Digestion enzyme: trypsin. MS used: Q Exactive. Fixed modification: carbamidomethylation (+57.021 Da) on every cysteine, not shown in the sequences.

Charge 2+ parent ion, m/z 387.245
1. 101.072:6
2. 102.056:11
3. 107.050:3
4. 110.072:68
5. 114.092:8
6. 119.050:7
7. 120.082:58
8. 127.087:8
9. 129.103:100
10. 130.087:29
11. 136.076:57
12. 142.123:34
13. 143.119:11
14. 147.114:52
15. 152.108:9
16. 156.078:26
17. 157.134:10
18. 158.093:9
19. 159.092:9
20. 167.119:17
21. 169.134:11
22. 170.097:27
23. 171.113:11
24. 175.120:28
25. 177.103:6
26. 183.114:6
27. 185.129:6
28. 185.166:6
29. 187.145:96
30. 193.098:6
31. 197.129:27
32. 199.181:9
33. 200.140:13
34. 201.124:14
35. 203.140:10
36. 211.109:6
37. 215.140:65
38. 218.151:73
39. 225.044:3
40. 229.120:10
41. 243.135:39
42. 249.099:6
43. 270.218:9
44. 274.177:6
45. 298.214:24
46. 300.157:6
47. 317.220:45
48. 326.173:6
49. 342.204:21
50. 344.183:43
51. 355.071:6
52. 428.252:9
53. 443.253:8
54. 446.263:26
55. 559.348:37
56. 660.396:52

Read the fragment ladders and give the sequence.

The uncharged mass of the precursor at m/z 387.245 (2+) is 772.475 Da.

y series | from C-terminus | start H2O + H+ (19.018):
y1 147.114: +128.096 = K
y2 218.151: +71.037 = A
y3 317.220: +99.069 = V
y4 446.263: +129.043 = E
y5 559.348: +113.085 = L/I
y6 660.396: +101.048 = T
From: last y ion; to: whole peptide (MH+); difference: 113.09 = L/I

The peptide ITLEVAK is the match, with a theoretical mass of 772.469 Da. Telling L from I takes more than these masses.

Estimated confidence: firm, 99%
Ion assignments:
y1 147.114
y2 218.151
y3 317.220
y4 446.263
y5 559.348
y6 660.396
b2 215.140
y1-H2O 129.103
y1-NH3 130.087
y2-H2O 200.140
y2-NH3 201.124
y4-H2O 428.252
b2-H2O 197.129
a2 187.145
internal-VA-CO 143.119
internal-VA 171.113
internal-EV-H2O 211.109
internal-EV 229.120
internal-LE 243.135
internal-EVA 300.157
internal-TLE-H2O 326.173
internal-LEV 342.204
internal-TLE 344.183
internal-TLEV 443.253
immonium E 102.056